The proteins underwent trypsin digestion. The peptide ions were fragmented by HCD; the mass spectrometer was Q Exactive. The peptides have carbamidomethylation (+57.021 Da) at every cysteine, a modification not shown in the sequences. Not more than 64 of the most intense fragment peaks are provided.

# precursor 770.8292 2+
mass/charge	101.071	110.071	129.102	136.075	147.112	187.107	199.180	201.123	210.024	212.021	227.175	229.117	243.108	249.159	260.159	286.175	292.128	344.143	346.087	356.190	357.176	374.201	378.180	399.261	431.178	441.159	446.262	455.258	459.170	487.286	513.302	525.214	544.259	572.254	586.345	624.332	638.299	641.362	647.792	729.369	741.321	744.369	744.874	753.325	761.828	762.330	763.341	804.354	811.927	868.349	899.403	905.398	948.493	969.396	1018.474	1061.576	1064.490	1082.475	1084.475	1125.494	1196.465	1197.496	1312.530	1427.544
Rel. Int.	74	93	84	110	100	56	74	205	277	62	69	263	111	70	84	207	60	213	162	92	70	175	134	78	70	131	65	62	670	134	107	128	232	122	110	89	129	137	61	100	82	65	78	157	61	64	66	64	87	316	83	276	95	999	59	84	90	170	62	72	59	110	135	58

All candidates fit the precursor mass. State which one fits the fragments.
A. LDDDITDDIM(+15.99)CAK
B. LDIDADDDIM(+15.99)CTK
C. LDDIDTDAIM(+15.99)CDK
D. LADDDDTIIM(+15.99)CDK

Choice A (LDDDITDDIM(+15.99)CAK). How many b and y ions match? 14 for A, 4 for B, 10 for C and 2 for D.

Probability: 0.99
Interpreted peaks:
147.112: y1
378.180: y3
525.214: y4
638.299: y5
753.325: y6
868.349: y7
969.396: y8
1082.475: y9
1197.496: y10
1312.530: y11
229.117: b2
344.143: b3
459.170: b4
572.254: b5
129.102: y1-H2O
804.354: y7-CH4SO
905.398: y8-CH4SO
441.159: b4-H2O
201.123: a2
431.178: a4
544.259: a5
761.828: p-H2O++
346.087: int(DDD)
762.330: p-H2O++ iso1